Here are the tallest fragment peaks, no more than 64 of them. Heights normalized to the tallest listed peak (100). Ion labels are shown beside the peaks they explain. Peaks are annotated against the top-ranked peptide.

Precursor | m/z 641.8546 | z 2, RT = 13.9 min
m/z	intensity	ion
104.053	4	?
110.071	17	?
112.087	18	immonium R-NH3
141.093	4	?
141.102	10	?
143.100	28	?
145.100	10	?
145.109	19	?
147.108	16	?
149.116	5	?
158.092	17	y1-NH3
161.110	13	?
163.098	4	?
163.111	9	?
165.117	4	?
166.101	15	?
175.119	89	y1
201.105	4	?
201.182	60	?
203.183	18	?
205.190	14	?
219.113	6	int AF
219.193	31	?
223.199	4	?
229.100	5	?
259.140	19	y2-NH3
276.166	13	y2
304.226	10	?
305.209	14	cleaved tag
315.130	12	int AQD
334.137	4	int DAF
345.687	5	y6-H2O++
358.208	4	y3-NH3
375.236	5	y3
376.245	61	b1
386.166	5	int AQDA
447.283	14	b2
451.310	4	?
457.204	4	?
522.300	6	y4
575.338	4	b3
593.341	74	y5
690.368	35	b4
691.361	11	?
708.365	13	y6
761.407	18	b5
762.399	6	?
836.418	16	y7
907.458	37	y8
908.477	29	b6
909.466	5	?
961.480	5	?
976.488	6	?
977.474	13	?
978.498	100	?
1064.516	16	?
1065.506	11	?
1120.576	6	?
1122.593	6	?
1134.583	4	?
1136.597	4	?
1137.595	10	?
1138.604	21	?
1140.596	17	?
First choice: [iTRAQ8plex]-AAQDAFVTR [firm, 99%]
PTMs: an iTRAQ 8-plex tag on the N-terminus; Precursor mass error: -2.9 ppm; Explained intensity: 48%; Bond coverage: 8 of 8; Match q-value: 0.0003; Order not fixed by the main ion series: none

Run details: Digestion enzyme: trypsin. These spectra were measured on Q Exactive.